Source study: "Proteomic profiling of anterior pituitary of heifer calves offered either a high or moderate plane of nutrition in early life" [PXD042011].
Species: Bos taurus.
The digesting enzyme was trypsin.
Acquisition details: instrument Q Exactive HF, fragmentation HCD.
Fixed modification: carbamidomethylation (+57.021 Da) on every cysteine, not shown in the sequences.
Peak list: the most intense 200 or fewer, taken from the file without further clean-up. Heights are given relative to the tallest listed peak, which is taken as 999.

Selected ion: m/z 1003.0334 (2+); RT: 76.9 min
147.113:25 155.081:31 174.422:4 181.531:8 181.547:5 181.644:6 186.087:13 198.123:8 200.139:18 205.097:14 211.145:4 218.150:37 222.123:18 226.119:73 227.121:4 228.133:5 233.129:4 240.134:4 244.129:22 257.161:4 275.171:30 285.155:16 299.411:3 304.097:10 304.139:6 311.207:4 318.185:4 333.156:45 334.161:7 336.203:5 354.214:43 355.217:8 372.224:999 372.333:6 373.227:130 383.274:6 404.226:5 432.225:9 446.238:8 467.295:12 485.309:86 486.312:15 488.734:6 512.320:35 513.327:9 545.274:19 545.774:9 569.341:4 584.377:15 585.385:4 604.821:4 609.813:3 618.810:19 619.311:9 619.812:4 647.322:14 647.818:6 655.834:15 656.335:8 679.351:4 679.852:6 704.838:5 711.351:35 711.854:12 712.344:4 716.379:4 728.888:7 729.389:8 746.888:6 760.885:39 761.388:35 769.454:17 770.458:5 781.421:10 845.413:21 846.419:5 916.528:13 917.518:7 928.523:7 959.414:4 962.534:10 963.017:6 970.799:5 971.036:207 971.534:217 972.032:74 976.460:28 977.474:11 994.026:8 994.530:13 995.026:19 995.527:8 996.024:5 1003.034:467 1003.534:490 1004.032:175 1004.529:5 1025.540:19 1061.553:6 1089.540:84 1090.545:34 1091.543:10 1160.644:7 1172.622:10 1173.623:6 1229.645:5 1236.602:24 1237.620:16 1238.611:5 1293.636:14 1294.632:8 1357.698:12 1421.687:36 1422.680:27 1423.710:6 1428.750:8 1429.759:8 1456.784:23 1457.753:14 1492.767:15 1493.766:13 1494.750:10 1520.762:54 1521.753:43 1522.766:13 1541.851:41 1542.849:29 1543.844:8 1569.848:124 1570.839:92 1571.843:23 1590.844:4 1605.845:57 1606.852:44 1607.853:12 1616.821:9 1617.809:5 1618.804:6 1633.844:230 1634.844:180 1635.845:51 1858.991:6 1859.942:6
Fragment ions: 147.11 -> y1 +K, 218.15 -> y2 +A, 275.17 -> y3 +G, 372.22 -> y4 +P, 485.31 -> y5 +I, 584.38 -> y6 +V, 769.45 -> y8 +GQ, 916.53 -> y9 +F, 1160.64 -> y11 +MI, 383.27 -> b3 +RLL, 512.32 -> b4 +E, 569.34 -> b5 +G, 716.38 -> b6 +M(ox), 845.41 -> b7 +E, 976.46 -> b8 +M, 1089.54 -> b9 +I, 545.27 -> b9^2+, 1236.60 -> b10 +F, 618.81 -> b10^2+, 1293.64 -> b11 +G, 647.32 -> b11^2+, 1421.69 -> b12 +Q, 711.35 -> b12^2+, 1520.76 -> b13 +V, 760.89 -> b13^2+, 1633.84 -> b14 +I, 200.14 -> y2-H2O, 257.16 -> y3-H2O, 354.21 -> y4-H2O, 1429.76 -> y14-CH4SO, 781.42 -> b7-CH4SO, 1025.54 -> b9-CH4SO, 1357.70 -> b12-CH4SO, 1569.85 -> b14-CH4SO, 1616.82 -> b14-NH3, 1061.55 -> a9, 1492.77 -> a13, 1605.85 -> a14, 971.04 -> parent-CH4SO^2+, 994.03 -> parent-H2O^2+, 994.53 -> parent-NH3^2+, 1003.03 -> parent^2+, 155.08 -> internal PG, 186.09 -> internal GQ, 205.10 -> internal FG, 211.15 -> internal IP, 226.12 -> internal PGA, 228.13 -> internal QV, 285.16 -> internal GQV, 333.16 -> internal FGQ, 432.23 -> internal FGQV, 446.24 -> internal IFGQ, 227.12 -> internal PGA 13C, 334.16 -> internal FGQ 13C, 355.22 -> y4-H2O 13C, 373.23 -> y4 13C, 486.31 -> y5 13C, 513.33 -> b4 13C, 545.77 -> b9^2+ 13C, 585.39 -> y6 13C, 619.31 -> b10^2+ 13C, 619.81 -> b10^2+ 13C2, 647.82 -> b11^2+ 13C, 711.85 -> b12^2+ 13C, 761.39 -> b13^2+ 13C, 770.46 -> y8 13C, 846.42 -> b7 13C, 971.53 -> parent-CH4SO^2+ 13C, 972.03 -> parent-CH4SO^2+ 13C2, 995.03 -> parent-NH3^2+ 13C, 995.53 -> parent-NH3^2+ 13C2, 996.02 -> parent-NH3^2+ 13C3, 1003.53 -> parent^2+ 13C, 1004.03 -> parent^2+ 13C2, 1004.53 -> parent^2+ 13C3, 1090.55 -> b9 13C, 1091.54 -> b9 13C2, 1294.63 -> b11 13C, 1422.68 -> b12 13C, 1493.77 -> a13 13C, 1521.75 -> b13 13C, 1522.77 -> b13 13C2, 1570.84 -> b14-CH4SO 13C, 1571.84 -> b14-CH4SO 13C2, 1606.85 -> a14 13C, 1607.85 -> a14 13C2, 1634.84 -> b14 13C, 1635.85 -> b14 13C2
Peptide call: RLLEGM(ox)EMIFGQVIPGAK (95%); RLLEGMEM(ox)IFGQVIPGAK (5%)
Modified residues: oxidation on M6 | Chemical formula: C89H149N23O25S2 | Monoisotopic mass: 2004.0536 Da | Precursor error: -0.7 ppm | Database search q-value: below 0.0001 | Neutral mass: 2004.052 Da